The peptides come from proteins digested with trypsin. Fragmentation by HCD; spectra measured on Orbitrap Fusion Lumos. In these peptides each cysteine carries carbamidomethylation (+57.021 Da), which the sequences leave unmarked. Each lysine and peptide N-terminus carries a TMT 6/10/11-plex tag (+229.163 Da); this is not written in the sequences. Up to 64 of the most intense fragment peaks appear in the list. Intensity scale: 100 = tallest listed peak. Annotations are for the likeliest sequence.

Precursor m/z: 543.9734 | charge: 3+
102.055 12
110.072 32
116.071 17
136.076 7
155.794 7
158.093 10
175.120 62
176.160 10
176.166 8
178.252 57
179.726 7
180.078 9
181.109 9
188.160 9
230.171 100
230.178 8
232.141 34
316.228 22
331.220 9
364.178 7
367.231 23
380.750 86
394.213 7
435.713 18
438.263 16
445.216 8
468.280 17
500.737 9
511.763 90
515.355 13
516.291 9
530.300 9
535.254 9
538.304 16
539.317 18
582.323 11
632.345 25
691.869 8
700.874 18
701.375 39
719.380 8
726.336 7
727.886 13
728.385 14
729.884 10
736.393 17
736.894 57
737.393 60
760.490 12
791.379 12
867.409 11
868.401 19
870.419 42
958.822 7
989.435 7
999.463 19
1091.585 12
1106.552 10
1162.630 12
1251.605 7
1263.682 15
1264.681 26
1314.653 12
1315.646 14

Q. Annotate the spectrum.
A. immonium E (102.06), immonium H (110.07), y1-NH3 (158.09), y1 (175.12), intact tag (230.17), y3^2+ (316.23), b1 (367.23), y4^2+ (380.75), b6^2+ (435.71), y5^2+ (438.26), b2 (468.28), y2-NH3 (515.36), b3 (539.32), y9^2+ (632.35), y4 (760.49), b6 (870.42), b7 (999.46), y8 (1162.63), y9 (1263.68)

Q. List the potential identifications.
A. HTASEDEVKR
Conf.: confident, 99%

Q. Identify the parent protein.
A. Ribosome-recycling factor (frr, B8FRG2), residues 146 to 155.

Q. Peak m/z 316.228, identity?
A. The ion at m/z 316.228 is y3^2+, corresponding to the last 3 residues (VKR), charge 2+.

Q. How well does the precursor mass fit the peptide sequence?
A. Theoretical m/z = 543.9702, thus error = +5.9 ppm.